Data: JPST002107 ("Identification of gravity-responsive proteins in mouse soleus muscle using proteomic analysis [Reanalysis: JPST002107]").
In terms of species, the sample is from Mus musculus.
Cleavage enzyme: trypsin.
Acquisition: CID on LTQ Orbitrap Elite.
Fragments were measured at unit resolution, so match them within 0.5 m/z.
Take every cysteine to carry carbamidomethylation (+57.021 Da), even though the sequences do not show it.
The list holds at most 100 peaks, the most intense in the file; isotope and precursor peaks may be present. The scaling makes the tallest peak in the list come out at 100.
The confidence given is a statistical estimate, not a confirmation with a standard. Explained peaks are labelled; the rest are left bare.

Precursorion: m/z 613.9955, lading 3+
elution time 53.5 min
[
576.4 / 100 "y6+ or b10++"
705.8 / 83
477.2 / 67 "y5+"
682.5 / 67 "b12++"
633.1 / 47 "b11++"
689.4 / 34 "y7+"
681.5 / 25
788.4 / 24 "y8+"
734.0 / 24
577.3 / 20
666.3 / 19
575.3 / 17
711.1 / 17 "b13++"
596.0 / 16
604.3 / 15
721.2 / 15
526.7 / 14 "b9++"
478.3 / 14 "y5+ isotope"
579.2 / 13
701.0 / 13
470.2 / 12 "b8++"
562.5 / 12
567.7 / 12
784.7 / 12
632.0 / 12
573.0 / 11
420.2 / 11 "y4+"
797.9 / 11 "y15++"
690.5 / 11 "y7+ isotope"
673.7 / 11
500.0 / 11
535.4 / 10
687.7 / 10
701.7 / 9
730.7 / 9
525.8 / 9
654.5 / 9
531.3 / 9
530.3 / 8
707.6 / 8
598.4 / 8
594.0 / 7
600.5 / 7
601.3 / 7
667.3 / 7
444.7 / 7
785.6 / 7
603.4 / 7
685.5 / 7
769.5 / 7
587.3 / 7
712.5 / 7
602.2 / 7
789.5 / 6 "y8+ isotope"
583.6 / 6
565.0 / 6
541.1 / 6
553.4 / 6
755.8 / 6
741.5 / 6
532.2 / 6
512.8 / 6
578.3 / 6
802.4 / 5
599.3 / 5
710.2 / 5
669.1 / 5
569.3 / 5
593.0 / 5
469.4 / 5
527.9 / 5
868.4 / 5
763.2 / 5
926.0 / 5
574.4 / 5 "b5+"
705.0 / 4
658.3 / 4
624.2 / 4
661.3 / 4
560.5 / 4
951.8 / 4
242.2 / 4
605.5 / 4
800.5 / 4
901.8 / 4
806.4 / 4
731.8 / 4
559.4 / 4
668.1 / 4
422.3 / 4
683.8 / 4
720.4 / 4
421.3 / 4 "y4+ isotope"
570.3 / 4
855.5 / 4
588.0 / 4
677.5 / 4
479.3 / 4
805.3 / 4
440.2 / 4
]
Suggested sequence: MDKAQIHDLVLVGGSTR [almost certain, 99%]
Calculated mass: 1838.9673 Da
Precursor mass error: -1.4 ppm
Explained intensity: 38%
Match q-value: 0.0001